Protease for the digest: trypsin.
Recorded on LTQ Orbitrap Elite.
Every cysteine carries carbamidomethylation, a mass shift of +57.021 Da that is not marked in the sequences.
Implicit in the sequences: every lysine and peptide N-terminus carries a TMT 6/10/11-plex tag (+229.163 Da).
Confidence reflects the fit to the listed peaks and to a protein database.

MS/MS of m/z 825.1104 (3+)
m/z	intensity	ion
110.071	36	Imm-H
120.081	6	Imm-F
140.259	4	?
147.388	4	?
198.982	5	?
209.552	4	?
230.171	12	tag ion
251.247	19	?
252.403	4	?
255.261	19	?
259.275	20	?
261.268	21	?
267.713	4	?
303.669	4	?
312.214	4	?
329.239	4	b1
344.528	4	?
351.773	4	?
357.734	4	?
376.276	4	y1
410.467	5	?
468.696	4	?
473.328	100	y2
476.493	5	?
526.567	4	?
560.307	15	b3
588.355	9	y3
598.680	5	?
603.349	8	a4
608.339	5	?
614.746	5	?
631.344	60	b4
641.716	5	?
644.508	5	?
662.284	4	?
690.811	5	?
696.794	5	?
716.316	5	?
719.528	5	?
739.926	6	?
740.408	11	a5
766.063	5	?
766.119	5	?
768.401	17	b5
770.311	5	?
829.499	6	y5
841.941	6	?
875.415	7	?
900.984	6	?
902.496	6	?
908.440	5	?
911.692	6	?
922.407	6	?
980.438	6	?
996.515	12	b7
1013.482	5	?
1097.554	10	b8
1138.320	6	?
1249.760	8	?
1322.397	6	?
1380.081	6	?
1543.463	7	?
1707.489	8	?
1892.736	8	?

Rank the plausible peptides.
1. VACAHLDTIGETFQLDPK	confident, 99%

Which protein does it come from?
T-complex protein 1 subunit epsilon (MGAL_10B076912, A0A8B6BGH3), residues 143 to 160.

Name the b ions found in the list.
b1, b3, b4, b5, b7 and b8.

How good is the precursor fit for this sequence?
Expected m/z 825.1102; deviation +0.2 ppm.

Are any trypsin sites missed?
The peptide contains none.